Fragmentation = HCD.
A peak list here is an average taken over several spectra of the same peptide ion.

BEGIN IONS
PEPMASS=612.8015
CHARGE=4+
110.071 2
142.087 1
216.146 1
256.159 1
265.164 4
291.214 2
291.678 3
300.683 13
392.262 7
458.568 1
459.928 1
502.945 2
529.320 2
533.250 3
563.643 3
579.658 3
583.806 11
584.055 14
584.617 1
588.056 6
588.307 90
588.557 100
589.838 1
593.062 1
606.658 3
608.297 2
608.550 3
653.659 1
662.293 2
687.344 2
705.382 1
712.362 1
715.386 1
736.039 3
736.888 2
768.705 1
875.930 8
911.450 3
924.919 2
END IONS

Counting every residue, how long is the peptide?
A total of 17 residues.

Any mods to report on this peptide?
Yep: an iTRAQ 4-plex tag on the N-terminus, phosphorylation on T7, an iTRAQ 4-plex tag on K9 and an iTRAQ 4-plex tag on K17.

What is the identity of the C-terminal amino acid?
K, lysine.

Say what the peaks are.
precursor-H3PO4 4+ iso1 at 588.56, precursor-H3PO4 4+ at 588.31, y4 2+ at 300.68, b13-H3PO4 2+ at 875.93, y2 at 392.26, y3 2+ at 265.16, precursor-NH3 4+ at 608.55, y4-H2O 2+ at 291.68, b4 at 533.25, b14-H3PO4 2+ at 911.45, Imm-H at 110.07, y10 3+ at 502.95, precursor-H2O 4+ at 608.30, b13 2+ at 924.92, b5 at 662.29, y1 at 291.21, y3 at 529.32, b11-H3PO4 2+ at 736.89, y5 at 715.39, y9 3+ at 459.93, y3-H2O 2+ at 256.16, b1 at 216.15

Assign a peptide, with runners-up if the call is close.
[iTRAQ4plex]-AMADEVT[Phospho]EK[iTRAQ4plex]QVYDAHTK[iTRAQ4plex] [strong]

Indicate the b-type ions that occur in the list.
b1, b4, b5 and b13.

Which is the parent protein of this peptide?
Caveolin-1 (Cav1, P49817), residues 31 to 47.